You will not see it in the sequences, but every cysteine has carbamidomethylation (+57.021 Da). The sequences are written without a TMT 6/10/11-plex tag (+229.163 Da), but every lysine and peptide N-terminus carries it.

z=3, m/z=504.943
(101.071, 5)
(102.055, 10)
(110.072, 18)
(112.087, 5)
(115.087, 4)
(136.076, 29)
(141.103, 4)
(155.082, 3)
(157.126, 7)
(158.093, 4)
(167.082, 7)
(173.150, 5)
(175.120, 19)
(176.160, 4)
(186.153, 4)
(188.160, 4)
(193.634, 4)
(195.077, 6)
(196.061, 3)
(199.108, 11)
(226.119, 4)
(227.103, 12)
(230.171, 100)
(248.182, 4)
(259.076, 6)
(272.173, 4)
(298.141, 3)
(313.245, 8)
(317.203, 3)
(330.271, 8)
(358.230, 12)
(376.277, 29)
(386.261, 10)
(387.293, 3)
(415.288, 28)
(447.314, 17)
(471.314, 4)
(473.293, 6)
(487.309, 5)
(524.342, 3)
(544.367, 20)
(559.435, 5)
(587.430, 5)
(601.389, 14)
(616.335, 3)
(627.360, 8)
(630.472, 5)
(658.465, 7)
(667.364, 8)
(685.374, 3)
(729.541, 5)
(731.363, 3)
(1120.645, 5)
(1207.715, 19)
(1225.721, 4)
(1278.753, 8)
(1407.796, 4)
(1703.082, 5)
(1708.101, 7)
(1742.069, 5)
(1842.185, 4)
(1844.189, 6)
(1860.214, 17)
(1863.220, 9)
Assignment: GVTM(+15.99)DVGMTK
How sure: good, 85%
Modifications: oxidation on M4
Calculated mass: 1511.8093 Da
Explained intensity: 25%
Bonds covered: 3 of 9
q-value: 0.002
Protein: HBS1-like protein (HBS1L, Q9Y450)
Location: 323-332
Taxon: Homo sapiens
Observed mass: 1511.807 Da
Residues the ladder does not order: G1-V2, M4-T9
Labelled peaks: 230.171 (tag ion) | 376.277 (y1) | 386.261 (b2) | 487.309 (b3) | 616.335 (b4-H2O) | 685.374 (b5-CH4SO) | 731.363 (b5-H2O)

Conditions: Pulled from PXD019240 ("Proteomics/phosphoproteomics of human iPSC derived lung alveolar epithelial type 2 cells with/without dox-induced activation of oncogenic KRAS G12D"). The specimen is from Homo sapiens. Sample details: strain: iPSC line with NKX2-1 GFP and SFTPC tdTomato reporters; material: iPSC-derived alveolar epithelial type 2 cells; genotype: doxycycline-inducible KRAS G12D in AAVS1; extract: whole proteome; tmt mix: doxycycline vs vehicle. The protease here was trypsin. Instrument for these spectra: Q Exactive HF-X. Processing: isotope clusters collapsed and converted to charge 1; other peaks left as measured.